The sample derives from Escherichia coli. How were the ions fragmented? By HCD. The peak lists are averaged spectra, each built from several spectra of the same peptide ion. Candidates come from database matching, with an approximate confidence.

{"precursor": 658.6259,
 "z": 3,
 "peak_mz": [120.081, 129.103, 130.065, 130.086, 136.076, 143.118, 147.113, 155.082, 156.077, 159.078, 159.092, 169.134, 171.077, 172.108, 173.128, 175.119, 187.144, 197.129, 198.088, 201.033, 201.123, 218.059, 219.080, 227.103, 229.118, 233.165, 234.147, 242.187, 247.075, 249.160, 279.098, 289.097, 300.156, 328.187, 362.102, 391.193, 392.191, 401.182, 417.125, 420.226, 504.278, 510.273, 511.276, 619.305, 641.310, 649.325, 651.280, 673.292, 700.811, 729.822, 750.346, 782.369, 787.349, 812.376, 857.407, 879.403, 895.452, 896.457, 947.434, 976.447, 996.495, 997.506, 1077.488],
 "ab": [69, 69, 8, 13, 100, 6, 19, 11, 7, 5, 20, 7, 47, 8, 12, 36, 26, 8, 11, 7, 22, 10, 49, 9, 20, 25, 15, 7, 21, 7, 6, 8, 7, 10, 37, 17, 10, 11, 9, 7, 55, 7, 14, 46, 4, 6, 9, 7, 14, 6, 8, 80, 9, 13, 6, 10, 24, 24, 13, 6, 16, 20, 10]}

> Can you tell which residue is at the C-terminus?
Residue: lysine (K).

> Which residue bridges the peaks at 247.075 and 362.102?
A difference of 115.027 is observed; it matches aspartate (D), residue mass 115.027.

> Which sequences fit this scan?
DMDLVVC(cam)GHHQDFWSK
Match probability: 0.99

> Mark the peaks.
129.10: y_1-H2O
120.08: imm(F)
219.08: a_2
362.10: b_3
247.08: b_2
159.09: imm(W)
147.11: y_1
234.15: y_2
700.81: y_11++
947.43: y_7
130.09: y_1-NH3
328.19: int DLV
651.28: y_10++
750.35: y_12++
420.23: y_3

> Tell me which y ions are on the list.
y1, y2, y3, y7, y10, y11 and y12.

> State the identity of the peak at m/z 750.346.
That peak, m/z 750.346, is y_12++: the last 12 residues (VVCGHHQDFWSK), charge 2+.

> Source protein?
Universal stress protein A (uspA, P0AED0), residues 103 to 118.